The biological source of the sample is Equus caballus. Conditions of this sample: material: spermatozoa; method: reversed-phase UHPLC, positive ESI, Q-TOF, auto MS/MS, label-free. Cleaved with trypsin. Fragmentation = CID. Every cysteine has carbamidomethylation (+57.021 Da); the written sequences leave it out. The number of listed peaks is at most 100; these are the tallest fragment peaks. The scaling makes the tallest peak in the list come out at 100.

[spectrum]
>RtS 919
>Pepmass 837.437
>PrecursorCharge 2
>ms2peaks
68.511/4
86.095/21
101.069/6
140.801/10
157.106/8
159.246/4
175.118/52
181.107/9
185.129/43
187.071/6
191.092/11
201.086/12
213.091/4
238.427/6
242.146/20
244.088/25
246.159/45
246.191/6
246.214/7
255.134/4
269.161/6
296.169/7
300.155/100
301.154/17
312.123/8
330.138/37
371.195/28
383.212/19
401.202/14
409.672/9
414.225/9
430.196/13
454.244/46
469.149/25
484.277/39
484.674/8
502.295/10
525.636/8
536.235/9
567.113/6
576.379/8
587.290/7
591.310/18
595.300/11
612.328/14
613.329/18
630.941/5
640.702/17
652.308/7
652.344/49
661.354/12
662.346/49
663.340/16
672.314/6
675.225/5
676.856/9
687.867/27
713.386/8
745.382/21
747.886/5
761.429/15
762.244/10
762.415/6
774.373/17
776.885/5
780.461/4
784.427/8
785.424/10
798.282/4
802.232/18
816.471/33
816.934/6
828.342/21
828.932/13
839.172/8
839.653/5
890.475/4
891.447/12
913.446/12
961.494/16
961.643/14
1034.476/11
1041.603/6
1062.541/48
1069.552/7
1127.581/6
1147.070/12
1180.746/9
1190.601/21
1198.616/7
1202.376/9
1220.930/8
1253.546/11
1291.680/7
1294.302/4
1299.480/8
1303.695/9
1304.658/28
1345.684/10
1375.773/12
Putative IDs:
- DALALQTAEVAHAHAR [secure, 99%]
PTMs: none
Calculated mass: 1672.8645 Da
Explained intensity: 51%
Cleavages seen: 14 of 15
Protein: Coiled-coil domain containing 105 (CCDC105, A0A3Q2HKU9)
Organism: Equus caballus
Neutral mass: 1672.859 Da
Residues whose order the peaks leave open: D1-A2
Peak assignments: imm L/I (86.095), y1 (175.118), int AL (185.129), b2 (187.071), int AE (201.086), y2 (246.159), b3 (300.155), b4 (371.195), y3 (383.212), int TAEV (401.202), int QTAE (430.196), y4 (454.244), b5 (484.277), y11-NH3^2 (587.290), y5 (591.310), b6-NH3 (595.300), b6 (612.328), y12^2 (652.344), y6 (662.346), y13^2 (687.867), b7 (713.386), y7 (761.429), b8 (784.427), precursor-NH3^2 (828.932), y8 (890.475), b9 (913.446), y9 (961.494), y10 (1062.541), y11 (1190.601), b13 (1291.680), y12 (1303.695)